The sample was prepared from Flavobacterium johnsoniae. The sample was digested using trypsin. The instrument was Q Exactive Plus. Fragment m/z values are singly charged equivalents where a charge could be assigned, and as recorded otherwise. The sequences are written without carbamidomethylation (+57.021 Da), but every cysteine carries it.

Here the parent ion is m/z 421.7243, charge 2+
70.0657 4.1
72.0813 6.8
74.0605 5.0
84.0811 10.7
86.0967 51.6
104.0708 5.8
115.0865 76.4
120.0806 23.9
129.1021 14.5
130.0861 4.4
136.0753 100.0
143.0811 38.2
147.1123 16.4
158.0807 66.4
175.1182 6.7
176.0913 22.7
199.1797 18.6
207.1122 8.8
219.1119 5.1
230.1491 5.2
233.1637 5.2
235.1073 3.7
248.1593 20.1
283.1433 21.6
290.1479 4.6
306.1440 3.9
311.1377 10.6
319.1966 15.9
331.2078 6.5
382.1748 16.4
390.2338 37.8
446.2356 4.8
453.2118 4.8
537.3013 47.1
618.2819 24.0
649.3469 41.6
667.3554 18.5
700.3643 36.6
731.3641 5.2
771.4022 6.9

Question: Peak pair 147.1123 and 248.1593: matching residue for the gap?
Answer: The gap equals 101.0470 and corresponds to threonine (T), which has a residue mass of 101.0477.

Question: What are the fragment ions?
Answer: 147.11 (y1 +K), 248.16 (y2 +T), 319.20 (y3 +A), 390.23 (y4 +A), 537.30 (y5 +F), 700.36 (y6 +Y), 771.40 (y7 +A), 143.08 (b2 +AA), 306.14 (b3 +Y), 453.21 (b4 +F), 129.10 (y1-H2O), 130.09 (y1-NH3), 230.15 (y2-H2O), 115.09 (a2), 207.11 (int(AY-CO)), 219.11 (int(FA)), 235.11 (int(AY)), 283.14 (int(YF-CO)), 290.15 (int(FAA)), 311.14 (int(YF)), 382.17 (int(AYF)), 74.06 (imm(T)), 84.08 (imm(K-NH3)), 120.08 (imm(F)), 136.08 (imm(Y))

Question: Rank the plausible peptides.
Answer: AAYFAATK
Match confidence: 99%

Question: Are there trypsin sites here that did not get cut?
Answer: Zero missed sites.

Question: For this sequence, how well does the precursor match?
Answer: m/z (calc) = 421.7240; error = +0.8 ppm.

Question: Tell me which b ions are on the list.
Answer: b2, b3 and b4.

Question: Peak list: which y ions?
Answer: y1, y2, y3, y4, y5, y6 and y7.